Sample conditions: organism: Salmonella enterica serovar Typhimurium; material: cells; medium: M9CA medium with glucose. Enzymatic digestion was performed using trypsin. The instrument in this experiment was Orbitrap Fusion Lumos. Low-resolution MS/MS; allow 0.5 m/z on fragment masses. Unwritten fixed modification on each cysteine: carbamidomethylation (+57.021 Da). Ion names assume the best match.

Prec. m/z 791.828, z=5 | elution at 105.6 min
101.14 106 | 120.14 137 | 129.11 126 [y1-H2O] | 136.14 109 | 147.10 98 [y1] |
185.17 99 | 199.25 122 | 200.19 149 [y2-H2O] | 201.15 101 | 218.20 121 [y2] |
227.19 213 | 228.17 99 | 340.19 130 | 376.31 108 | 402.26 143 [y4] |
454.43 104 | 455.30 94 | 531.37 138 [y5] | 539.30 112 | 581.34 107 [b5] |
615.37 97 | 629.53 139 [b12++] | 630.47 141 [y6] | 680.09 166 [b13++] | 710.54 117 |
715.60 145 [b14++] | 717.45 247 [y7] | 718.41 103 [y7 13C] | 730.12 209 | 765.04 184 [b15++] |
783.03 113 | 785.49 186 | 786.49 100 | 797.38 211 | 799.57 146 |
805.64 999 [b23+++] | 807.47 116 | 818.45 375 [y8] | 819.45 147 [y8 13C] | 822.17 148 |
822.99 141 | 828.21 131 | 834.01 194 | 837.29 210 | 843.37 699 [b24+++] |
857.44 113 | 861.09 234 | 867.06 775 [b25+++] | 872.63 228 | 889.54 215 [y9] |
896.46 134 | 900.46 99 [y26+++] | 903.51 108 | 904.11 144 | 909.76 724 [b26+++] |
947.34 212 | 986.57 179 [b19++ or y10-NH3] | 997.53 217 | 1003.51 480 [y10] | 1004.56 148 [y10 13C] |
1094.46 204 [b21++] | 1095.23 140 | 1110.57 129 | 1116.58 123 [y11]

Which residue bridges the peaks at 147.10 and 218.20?
The gap is 71.10, which matches alanine (A), residue mass 71.04.

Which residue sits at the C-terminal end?
K = lysine.

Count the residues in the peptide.
The peptide is 38 residues long.

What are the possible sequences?
LRPDVIVNAAAHTAVDKAESEPELAQLLNATSVEAIAK
Reliability: almost certain

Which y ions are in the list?
y1, y2, y4, y5, y6, y7, y8, y9, y10, y11 and y26.